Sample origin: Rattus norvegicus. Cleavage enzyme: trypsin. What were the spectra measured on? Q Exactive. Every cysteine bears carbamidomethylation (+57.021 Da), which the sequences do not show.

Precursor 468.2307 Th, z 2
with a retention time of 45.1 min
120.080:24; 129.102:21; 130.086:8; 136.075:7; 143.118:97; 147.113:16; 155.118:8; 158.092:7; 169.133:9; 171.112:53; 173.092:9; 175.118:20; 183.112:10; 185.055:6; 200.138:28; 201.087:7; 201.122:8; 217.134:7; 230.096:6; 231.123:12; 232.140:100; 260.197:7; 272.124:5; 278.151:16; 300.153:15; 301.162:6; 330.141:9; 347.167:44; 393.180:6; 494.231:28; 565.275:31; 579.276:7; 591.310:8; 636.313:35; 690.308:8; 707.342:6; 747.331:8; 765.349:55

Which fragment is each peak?
175.118 y1 +R, 232.140 y2 +G, 347.167 y3 +N(deam), 494.231 y4 +F, 565.275 y5 +A, 636.313 y6 +A, 765.349 y7 +E, 171.112 b2 +AV, 300.153 b3 +E, 158.092 y1-NH3, 330.141 y3-NH3, 747.331 y7-H2O, 143.118 a2, 173.092 int(EA-CO), 201.087 int(EA), 272.124 int(EAA), 120.080 Imm-F

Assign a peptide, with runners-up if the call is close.
AVEAAFN(deam)GR
Posterior probability: 99%
Close rivals: none close

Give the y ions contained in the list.
y1, y2, y3, y4, y5, y6 and y7.

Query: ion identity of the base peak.
The peak at m/z 232.140 is y2: the last 2 residues (GR), charge 1+.